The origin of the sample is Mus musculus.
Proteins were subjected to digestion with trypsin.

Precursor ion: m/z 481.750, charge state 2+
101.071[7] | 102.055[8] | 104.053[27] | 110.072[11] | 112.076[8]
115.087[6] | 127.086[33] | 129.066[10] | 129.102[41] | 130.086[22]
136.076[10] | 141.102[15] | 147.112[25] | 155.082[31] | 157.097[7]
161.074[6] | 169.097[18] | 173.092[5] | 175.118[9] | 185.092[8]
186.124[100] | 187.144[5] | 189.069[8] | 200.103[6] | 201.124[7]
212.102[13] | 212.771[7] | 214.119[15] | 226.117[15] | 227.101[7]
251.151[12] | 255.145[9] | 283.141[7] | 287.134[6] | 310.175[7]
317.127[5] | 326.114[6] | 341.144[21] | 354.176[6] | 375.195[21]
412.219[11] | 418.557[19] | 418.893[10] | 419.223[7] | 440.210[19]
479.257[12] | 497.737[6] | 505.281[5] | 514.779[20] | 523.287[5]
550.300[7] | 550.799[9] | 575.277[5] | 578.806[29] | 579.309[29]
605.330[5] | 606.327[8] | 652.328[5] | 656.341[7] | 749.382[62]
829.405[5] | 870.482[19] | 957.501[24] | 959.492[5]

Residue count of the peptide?
The peptide has 8 residues.

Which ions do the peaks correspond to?
y1 +K = 147.112, y2 +Y = 310.175, y4 +NV = 523.287, y5 +E = 652.328, y6 +P = 749.382, y6(2+) = 375.195, b2 +NV = 214.119, b4 +PE = 440.210, y1-H2O = 129.102, y1-NH3 = 130.086, a2 = 186.124, a4 = 412.219, int(PEN) = 341.144, imm. E = 102.055, imm. Y = 136.076

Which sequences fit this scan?
NVPENVYK, probability 99%

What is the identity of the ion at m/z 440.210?
The signal at m/z 440.210 is annotated b4: the first 4 residues (NVPE), charge 1+.

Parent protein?
MS4A4C protein (Ms4a4c, Q9D3F6), residues 212 to 219.

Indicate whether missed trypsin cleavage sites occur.
None.

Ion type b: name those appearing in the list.
b2 and b4.